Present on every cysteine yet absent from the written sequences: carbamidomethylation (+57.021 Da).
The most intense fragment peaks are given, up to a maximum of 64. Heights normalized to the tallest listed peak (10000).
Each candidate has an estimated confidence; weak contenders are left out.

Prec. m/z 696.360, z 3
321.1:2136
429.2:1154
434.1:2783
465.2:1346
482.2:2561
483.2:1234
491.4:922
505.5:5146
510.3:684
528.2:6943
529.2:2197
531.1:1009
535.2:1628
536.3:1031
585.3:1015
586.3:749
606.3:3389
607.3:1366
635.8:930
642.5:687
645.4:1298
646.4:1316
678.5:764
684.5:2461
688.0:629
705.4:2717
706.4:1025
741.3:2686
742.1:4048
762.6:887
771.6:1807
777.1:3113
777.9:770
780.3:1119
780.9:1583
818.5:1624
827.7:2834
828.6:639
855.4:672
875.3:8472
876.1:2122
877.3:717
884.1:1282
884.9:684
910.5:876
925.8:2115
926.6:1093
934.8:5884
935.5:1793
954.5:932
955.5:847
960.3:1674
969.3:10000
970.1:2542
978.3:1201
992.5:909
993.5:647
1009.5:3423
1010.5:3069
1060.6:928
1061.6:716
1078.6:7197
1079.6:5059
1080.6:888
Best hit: GIEEVGPNNVPYIVATITSN
ID confidence: firm
Alternatives: none
Modified residues: none | Molecular formula: C92H147N23O32 | Intensity explained: 49% | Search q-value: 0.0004 | From protein: Tryptophanase (tnaA, Q8XB34) | Precursor neutral mass: 2086.058 Da | Order not shown by the fragments: G1-E4, P7-N9, P11-Y12, S19-N20
Fragment ions:
- y3, 321.1
- y4, 434.1
- y5, 535.2
- y6, 606.3
- y7, 705.4
- y8, 818.5
- y10, 1078.6
- b4, 429.2
- b5, 528.2
- b6, 585.3
- b9, 910.5
- b10, 1009.5
- b10^2+, 505.5
- b12^2+, 635.8
- b14^2+, 741.3
- b15^2+, 777.1
- b16^2+, 827.7
- b17^2+, 884.1
- b18^2+, 934.8
- b5-18, 510.3
- b5 13C, 529.2
- y6 13C, 607.3
- y7 13C, 706.4
- y10 13C, 1079.6

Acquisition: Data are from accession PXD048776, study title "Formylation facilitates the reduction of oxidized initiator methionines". organism=Escherichia coli. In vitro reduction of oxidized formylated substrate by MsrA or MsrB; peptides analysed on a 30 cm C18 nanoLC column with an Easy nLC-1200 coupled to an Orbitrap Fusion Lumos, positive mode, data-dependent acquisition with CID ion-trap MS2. Recorded for this sample: method: C18 nanoLC, Orbitrap Fusion Lumos, positive mode, DDA CID. Enzyme: trypsin. Peptide fragmentation: CID. MS2 resolution: low (0.5 m/z tolerance).